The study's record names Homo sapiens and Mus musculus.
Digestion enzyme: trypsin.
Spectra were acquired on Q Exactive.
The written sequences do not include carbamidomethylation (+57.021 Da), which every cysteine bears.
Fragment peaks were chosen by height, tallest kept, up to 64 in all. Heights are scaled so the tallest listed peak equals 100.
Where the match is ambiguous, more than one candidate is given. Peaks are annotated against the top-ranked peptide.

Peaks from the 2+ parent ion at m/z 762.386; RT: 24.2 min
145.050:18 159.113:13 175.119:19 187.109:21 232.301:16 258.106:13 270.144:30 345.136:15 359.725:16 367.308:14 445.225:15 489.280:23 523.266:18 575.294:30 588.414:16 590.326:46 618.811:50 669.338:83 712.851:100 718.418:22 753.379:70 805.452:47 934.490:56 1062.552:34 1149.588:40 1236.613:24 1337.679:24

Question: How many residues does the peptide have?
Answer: Residue count: 14.

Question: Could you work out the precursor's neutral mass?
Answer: A neutral mass of 1522.757 Da follows from (m/z − 1.00728) × 2.

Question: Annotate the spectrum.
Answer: 175.119 y1+ +R | 489.280 y4+ +TNV | 590.326 y5+ +T | 718.418 y6+ +K | 805.452 y7+ +S | 934.490 y8+ +E | 1062.552 y9+ +Q | 1149.588 y10+ +S | 575.294 y10++ | 1236.613 y11+ +S | 618.811 y11++ | 1337.679 y12+ +T | 669.338 y12++ | 712.851 y13++ +S | 187.109 b2+ +VS | 523.266 y9-NH3++ | 270.144 b3-H2O+ | 159.113 a2+ | 753.379 parent-H2O++ | 258.106 internal-QE

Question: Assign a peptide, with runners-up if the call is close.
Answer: {"VSTSSQESKTTNVR": 0.99}

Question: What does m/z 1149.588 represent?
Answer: m/z 1149.588 = y10+; the last 10 residues (SQESKTTNVR), charge 1+.

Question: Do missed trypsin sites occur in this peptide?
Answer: n = 1; after K9.